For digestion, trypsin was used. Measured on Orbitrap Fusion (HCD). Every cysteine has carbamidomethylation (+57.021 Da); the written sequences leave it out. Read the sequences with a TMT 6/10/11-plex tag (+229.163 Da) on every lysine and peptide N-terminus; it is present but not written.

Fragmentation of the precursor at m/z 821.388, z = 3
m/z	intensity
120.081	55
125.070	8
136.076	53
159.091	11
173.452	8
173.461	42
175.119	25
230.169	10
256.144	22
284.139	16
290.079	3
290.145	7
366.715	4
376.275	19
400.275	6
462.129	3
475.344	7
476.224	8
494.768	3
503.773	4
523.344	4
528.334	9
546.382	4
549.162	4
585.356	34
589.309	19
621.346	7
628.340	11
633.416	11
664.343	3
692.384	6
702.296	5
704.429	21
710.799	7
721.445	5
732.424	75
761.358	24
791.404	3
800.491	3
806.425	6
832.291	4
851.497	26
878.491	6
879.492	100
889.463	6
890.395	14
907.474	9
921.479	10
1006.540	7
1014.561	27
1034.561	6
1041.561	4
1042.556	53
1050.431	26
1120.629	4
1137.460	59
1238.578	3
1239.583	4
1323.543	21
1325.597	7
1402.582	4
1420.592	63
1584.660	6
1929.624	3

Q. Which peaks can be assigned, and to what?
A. 175.119: y1 | 290.145: y2 | 476.224: y3 | 589.309: y4 | 761.358: y6 | 890.395: y7 | 1050.431: y8 | 1137.460: y9 | 1323.543: y10 | 1420.592: y11 | 710.799: y11^2+ | 400.275: b2 | 528.334: b3 | 585.356: b4 | 732.424: b5 | 879.492: b6 | 1042.556: b7 | 1402.582: y11-H2O | 704.429: a5 | 851.497: a6 | 1014.561: a7 | 256.144: internal PW-CO | 284.139: internal PW | 290.079: internal CE | 462.129: internal CEGD | 120.081: Imm-F | 136.076: Imm-Y | 159.091: Imm-W | 230.169: whole tag

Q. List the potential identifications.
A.
1) GIQGFFYPWSCEGDIWDR, 99%

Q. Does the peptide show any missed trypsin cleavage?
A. There are none.